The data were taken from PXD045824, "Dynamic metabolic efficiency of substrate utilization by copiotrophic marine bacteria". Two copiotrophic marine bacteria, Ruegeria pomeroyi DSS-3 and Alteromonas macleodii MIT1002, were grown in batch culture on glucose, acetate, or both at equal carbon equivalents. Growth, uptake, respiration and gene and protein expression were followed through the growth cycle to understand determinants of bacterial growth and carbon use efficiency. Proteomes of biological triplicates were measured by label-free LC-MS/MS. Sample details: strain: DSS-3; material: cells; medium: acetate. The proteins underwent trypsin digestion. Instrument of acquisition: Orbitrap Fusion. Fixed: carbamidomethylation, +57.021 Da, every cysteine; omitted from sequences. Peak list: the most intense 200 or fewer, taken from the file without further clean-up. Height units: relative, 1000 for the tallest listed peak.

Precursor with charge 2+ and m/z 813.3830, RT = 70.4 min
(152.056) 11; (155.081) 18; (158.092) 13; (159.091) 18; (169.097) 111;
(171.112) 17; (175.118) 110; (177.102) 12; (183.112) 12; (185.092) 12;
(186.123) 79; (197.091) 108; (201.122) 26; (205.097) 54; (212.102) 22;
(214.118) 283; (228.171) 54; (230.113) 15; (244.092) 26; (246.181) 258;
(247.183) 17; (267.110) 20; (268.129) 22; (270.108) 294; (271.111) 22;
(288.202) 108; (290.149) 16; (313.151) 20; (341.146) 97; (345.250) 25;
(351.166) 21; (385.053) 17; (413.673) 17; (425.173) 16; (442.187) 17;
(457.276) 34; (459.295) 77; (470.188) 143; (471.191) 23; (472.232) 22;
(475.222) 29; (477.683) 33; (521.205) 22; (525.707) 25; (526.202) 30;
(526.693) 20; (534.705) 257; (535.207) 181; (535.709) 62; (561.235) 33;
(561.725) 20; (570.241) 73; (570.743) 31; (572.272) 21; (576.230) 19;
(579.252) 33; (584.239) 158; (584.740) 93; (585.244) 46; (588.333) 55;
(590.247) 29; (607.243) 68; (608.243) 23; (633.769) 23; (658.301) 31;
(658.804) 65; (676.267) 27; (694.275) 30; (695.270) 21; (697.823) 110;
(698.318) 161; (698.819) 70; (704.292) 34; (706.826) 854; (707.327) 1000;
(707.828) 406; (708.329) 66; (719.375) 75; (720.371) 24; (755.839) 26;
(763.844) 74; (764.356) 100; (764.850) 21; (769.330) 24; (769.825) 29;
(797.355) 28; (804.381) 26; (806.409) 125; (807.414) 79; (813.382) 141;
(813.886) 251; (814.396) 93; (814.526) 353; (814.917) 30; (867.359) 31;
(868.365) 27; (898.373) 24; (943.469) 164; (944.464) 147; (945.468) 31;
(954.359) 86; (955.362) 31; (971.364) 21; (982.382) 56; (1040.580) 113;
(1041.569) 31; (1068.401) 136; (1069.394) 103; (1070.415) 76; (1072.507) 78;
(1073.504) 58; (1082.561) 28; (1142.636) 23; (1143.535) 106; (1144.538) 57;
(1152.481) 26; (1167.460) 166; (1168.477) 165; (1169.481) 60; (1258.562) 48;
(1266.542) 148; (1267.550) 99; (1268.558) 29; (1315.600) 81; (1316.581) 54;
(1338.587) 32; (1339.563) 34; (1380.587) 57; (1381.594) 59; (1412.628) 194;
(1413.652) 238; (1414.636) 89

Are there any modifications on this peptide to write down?
The answer is no.

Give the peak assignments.
246.181: y2+ +VK, 345.250: y3+ +V, 459.295: y4+ +N, 588.333: y5+ +E, 719.375: y6+ +M, 806.409: y7+ +S, 943.469: y8+ +H, 472.232: y8++, 1072.507: y9+ +E, 1143.535: y10+ +A, 572.272: y10++, 1258.562: y11+ +D, 1315.600: y12+ +G, 658.301: y12++, 1412.628: y13+ +P, 706.826: y13++, 763.844: y14++ +N, 214.118: b2+ +VN, 1167.460: b11+, 584.239: b11++, 1380.587: b13+ +NV, 228.171: y2-H2O+, 697.823: y13-H2O++, 698.318: y13-NH3++, 197.091: b2-NH3+, 351.166: b4-NH3+, 186.123: a2+, 804.381: precursor-H2O++, 813.382: precursor++, 155.081: int PG, 212.102: int NP, 244.092: int EN, 267.110: int EH, 270.108: int PGD, 341.146: int PGDA, 470.188: int PGDAE, 607.243: int PGDAEH, 247.183: y2+ isotope, 271.111: int PGD isotope, 471.191: int PGDAE isotope, 584.740: b11++ isotope, 585.244: b11++ 2nd isotope, 608.243: int PGDAEH isotope, 698.819: y13-NH3++ isotope, 707.327: y13++ isotope, 707.828: y13++ 2nd isotope, 708.329: y13++ 3rd isotope, 807.414: y7+ isotope, 813.886: precursor++ isotope, 944.464: y8+ isotope, 945.468: y8+ 2nd isotope, 1073.504: y9+ isotope, 1144.538: y10+ isotope, 1381.594: b13+ isotope

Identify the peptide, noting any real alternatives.
VNPGDAEHSMENVVK (high, 99%)

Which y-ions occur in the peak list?
y2, y3, y4, y5, y6, y7, y8, y9, y10, y11, y12, y13 and y14.

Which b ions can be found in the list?
b2, b11 and b13.

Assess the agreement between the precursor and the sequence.
The expected m/z is 813.3830, making the error 0.0 ppm.

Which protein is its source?
UDP-glucose/GDP-mannose dehydrogenase family protein (SPO0556, Q5LVY8, Ruegeria pomeroyi), residues 167 to 181.